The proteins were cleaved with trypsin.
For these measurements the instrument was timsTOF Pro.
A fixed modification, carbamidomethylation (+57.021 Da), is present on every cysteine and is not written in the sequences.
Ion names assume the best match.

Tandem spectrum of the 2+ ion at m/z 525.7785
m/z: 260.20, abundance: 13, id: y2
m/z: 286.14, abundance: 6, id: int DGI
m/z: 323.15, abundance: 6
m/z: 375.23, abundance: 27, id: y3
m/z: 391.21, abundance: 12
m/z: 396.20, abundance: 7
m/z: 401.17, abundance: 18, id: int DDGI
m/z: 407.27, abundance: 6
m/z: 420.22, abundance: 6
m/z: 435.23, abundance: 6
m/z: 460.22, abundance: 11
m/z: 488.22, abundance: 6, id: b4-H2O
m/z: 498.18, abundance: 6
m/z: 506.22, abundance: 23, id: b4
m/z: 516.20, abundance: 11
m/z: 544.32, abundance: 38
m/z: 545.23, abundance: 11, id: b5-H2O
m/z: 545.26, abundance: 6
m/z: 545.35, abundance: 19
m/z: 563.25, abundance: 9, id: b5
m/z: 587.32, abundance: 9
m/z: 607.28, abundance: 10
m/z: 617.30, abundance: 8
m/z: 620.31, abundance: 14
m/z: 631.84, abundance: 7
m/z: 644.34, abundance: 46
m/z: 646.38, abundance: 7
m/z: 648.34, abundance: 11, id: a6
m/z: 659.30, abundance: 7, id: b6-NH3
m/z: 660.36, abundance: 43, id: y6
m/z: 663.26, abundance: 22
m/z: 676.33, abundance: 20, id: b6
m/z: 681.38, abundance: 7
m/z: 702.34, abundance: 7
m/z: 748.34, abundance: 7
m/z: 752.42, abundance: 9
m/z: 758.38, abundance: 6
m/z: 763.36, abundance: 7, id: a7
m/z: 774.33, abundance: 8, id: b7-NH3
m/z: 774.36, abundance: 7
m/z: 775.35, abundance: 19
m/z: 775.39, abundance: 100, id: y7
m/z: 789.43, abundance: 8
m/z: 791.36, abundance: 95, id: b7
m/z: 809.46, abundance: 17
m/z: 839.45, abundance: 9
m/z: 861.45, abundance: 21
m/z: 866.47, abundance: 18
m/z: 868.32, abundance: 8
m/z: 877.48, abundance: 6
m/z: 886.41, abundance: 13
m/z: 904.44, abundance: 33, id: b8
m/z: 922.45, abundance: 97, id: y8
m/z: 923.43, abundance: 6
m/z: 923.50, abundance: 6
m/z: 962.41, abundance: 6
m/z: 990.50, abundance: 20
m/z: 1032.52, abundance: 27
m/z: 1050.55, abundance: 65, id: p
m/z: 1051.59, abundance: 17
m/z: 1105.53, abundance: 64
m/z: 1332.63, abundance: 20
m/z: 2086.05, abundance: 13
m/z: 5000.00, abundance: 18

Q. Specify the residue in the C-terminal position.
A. Lysine (K)

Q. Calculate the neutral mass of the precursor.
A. Neutral mass: 1049.542 Da; formula: (m/z − 1.00728) × 2.

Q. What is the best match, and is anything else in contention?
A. KFDDGIDLK
P(correct): 99%

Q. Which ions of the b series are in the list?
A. b4, b5, b6, b7 and b8.

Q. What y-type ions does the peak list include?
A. y2, y3, y6, y7 and y8.

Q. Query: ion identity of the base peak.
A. At m/z 775.39: y7, corresponding to the last 7 residues (DDGIDLK), charge 1+.